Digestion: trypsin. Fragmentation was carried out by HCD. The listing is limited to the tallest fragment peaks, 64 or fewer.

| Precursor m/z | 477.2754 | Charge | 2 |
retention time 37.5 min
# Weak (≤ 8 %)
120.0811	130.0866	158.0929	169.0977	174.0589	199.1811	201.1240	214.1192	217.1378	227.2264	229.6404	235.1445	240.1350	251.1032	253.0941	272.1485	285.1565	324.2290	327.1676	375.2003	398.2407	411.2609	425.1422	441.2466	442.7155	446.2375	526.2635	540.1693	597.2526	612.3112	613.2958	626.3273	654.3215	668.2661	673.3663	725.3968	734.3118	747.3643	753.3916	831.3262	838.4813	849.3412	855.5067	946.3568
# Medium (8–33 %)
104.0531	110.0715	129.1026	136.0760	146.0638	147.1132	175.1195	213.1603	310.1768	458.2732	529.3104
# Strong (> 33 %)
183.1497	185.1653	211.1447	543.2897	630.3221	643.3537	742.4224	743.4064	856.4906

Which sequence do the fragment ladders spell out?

The precursor appears at m/z 477.2754 with charge 2+; its neutral mass is 952.536 Da.

y ladder, starting at 19.018 for water plus a proton, read from the C-terminus:
y1 175.1195: +156.1017 = R
y3 375.2003: +200.0808 = possibly A + E, or C + P (order not shown)
y4 446.2375: +71.0372 = A
y5 543.2897: +97.0522 = P
y6 630.3221: +87.0324 = S
y7 743.4064: +113.0843 = L/I
y8 856.4906: +113.0842 = L/I
From the last y ion up to MH+: 97.05 = P

Reading the b ions from the N-terminus, with a proton (1.007) as the start:
b2 211.1447: +210.1374 = possibly L/I + P (order not shown)
b3 324.2290: +113.0843 = L/I
b4 411.2609: +87.0319 = S

What the steps support is PLLSPA<gap 200.0808>R; they leave the rest open. Any L could be I.

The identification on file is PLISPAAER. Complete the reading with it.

Gap 200.0808 -> AE (200.080)
Peptide mass: 952.534 Da (calculated).

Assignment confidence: 0.99
Marked peaks: y1-NH3+ (158.09); int. PA (169.10); y1+ (175.12); a2+ (183.15); int. IS (201.12); b2+ (211.14); int. PAA (240.14); y5++ (272.15); b3+ (324.23); int. SPAA (327.17); y3+ (375.20); b4+ (411.26); y4+ (446.24); y5-NH3+ (526.26); y5+ (543.29); y6-H2O+ (612.31); y6-NH3+ (613.30); y6+ (630.32); y7-H2O+ (725.40); y7+ (743.41); y8-H2O+ (838.48); y8+ (856.49)